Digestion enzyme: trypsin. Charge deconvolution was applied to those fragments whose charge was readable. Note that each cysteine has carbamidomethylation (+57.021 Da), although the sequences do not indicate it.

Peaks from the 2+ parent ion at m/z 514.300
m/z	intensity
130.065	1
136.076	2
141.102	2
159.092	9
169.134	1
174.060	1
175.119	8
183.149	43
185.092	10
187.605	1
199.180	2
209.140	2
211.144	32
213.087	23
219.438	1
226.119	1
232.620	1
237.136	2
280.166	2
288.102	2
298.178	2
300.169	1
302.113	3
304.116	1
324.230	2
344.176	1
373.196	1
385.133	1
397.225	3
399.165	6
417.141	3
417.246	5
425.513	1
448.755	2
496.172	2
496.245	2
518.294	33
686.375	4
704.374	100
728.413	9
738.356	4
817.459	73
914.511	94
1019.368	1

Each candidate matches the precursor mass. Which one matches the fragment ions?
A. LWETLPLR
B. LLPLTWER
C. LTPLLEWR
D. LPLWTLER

D fits best.

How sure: 0.99
Peak identities:
m/z 159.092: immonium W
m/z 175.119: y_1
m/z 183.149: a_2
m/z 211.144: b_2
m/z 300.169: int LW
m/z 324.230: b_3
m/z 344.176: y_5-NH3 2+
m/z 397.225: int PLW
m/z 417.246: y_3
m/z 448.755: y_7-H2O 2+
m/z 518.294: y_4
m/z 704.374: y_5
m/z 817.459: y_6
m/z 914.511: y_7